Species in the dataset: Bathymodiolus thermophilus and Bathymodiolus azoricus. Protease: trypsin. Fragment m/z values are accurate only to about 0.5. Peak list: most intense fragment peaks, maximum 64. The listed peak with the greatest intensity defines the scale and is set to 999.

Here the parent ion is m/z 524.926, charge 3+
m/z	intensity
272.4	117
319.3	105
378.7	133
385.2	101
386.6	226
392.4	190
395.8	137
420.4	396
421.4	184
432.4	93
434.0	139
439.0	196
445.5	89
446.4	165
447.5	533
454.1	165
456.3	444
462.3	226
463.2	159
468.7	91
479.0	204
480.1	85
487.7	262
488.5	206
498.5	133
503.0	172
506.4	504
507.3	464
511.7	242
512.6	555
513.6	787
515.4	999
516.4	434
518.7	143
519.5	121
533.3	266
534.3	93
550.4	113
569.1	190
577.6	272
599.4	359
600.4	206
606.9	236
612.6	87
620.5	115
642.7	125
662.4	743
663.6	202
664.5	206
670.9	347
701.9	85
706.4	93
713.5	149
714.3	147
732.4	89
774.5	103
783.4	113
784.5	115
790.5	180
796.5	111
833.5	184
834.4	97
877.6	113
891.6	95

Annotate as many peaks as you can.
420.4 -> y4+, 533.3 -> y5+ +I, 662.4 -> y6+ +E, 790.5 -> y7+ +Q, 395.8 -> y7++, 877.6 -> y8+ +S, 487.7 -> y9++ +P, 701.9 -> y12++ +HQY, 599.4 -> b5+, 783.4 -> b7+ +PS, 392.4 -> b7++, 456.3 -> b8++ +Q, 577.6 -> b10++ +EI, 534.3 -> y5+ isotope

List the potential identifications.
* AVHQYPSQEISADK (firm, 99%)

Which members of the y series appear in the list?
y4, y5, y6, y7, y8, y9 and y12.

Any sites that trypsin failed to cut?
None.